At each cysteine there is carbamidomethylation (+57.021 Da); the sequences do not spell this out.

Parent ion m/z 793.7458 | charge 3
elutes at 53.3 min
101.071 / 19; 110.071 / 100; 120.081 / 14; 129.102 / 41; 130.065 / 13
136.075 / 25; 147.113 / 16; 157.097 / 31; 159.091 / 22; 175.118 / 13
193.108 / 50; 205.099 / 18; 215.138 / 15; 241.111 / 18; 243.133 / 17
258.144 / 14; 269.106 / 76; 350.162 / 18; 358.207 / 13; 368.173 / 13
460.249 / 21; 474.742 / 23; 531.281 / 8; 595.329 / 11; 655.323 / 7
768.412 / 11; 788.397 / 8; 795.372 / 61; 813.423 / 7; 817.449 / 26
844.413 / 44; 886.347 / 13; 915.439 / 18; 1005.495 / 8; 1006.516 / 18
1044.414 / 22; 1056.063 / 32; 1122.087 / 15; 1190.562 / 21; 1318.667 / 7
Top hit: HMVSSIVGHLKFQAPSAEANQK
Confidence in the match: secure
Calculated mass: 2378.2165 Da
Precursor error: -0.4 ppm
Intensity explained: 63%
Bond coverage: 11 of 21
Protein match: Actin-related protein T2 (ACTRT2, Q8TDY3)
Fragment ions: 101.071 is immonium Q, 110.071 is immonium H, 120.081 is immonium F, 129.102 is y1-H2O, 147.113 is y1, 157.097 is internal VG, 241.111 is a2, 258.144 is y2-NH3, 269.106 is b2, 350.162 is b3-H2O, 368.173 is b3, 460.249 is y4, 474.742 is b9^2, 531.281 is b10^2, 595.329 is b11^2, 655.323 is b6, 768.412 is b14^2, 813.423 is y15^2, 844.413 is y8, 915.439 is y9, 1006.516 is y19^2, 1056.063 is y20^2, 1190.562 is y11, 1318.667 is y12

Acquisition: Sample organism: Homo sapiens. Sample details: material: ejaculated spermatozoa. The digestion used trypsin. MS2 fragmentation method: HCD.